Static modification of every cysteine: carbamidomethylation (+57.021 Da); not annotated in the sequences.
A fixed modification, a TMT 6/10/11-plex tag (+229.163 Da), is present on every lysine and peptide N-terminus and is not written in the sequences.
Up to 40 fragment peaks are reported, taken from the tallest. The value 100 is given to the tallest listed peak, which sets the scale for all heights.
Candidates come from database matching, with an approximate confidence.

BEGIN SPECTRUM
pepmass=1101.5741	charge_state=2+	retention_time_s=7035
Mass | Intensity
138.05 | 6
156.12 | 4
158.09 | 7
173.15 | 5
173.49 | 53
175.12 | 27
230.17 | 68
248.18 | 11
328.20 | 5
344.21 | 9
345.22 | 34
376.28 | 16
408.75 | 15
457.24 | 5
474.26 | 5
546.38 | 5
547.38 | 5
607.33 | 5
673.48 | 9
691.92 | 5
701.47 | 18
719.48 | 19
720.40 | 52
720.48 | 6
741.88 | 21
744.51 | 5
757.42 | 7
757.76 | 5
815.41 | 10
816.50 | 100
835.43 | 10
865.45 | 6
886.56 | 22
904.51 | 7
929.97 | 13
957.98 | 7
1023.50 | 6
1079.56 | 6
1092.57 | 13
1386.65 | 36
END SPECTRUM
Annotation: 175.12 y1 +R, 345.22 y3 +GL, 474.26 y4 +E, 720.40 y6 +FV, 835.43 y7 +D, 1386.65 y12, 929.97 y14²⁺ +KD, 344.21 b1 +N, 701.47 b2 +K, 816.50 b3 +D, 741.88 b9²⁺, 815.41 b10²⁺ +F, 957.98 b13²⁺ +VEG, 158.09 y1-NH3, 328.20 y3-NH3, 457.24 y4-NH3, 673.48 a2, 1092.57 precursor-H2O²⁺, 230.17 cleaved tag
Top hit: NKDTGTYEDFVEGLR
Probability: 0.99
Other contenders: none found
PTMs: only the fixed ones; Calculated mass: 2201.1370 Da; Bond coverage: 10 of 14; Order not shown by the fragments: T4-E8

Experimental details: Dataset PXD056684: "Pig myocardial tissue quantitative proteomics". Sample from Sus scrofa domesticus. Conditions of this sample: strain: Large White; material: myocardial tissue. Protease for the digest: trypsin. Recorded with HCD fragmentation (instrument: Orbitrap Fusion).